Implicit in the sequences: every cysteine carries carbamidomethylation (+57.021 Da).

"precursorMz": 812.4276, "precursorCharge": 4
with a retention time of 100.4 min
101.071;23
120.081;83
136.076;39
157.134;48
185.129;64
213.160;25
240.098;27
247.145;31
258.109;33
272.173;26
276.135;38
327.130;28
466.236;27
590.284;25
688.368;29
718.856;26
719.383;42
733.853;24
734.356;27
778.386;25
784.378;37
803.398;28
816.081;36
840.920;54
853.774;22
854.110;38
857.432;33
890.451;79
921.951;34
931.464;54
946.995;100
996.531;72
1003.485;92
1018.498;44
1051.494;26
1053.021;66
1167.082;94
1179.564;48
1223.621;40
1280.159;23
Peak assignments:
  272.17 y2 +PR
  719.38 y6
  931.46 y8 +PD
  466.24 y8²⁺
  1018.50 y9 +S
  857.43 y15²⁺
  921.95 y16²⁺ +E
  1003.49 y17²⁺ +Y
  1053.02 y18²⁺ +V
  1167.08 y20²⁺ +N[+0.9840]L
  778.39 y20³⁺
  1223.62 y21²⁺ +L
  816.08 y21³⁺
  1280.16 y22²⁺ +L
  853.77 y22³⁺
  185.13 b2 +LA
  688.37 b6
  157.13 a2
  213.16 VL internal
  240.10 EQ-H2O internal
  247.15 FV internal
  258.11 EQ internal
  276.14 QF internal
  101.07 Q immonium
  120.08 F immonium
  136.08 Y immonium
  854.11 y22³⁺ iso1
Ranking:
* LAEQFVLLN[+0.9840]LVYETTDKHLSPDGQYVPR, probability 80%
* LAEQFVLLNLVYETTDKHLSPDGQYVPR at M+1, probability 10%
* something else, probability 10%
Deamidation and a 13C precursor both add about 1 Da.
Measured neutral mass: 3245.681 Da

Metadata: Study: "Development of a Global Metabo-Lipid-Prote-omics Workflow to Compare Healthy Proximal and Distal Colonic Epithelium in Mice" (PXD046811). The biological material was derived from Mus musculus. Recorded for this sample: genotype: wild type; health: healthy. The protease here was trypsin. The peptide ions were fragmented by HCD; the mass spectrometer was Q Exactive HF-X.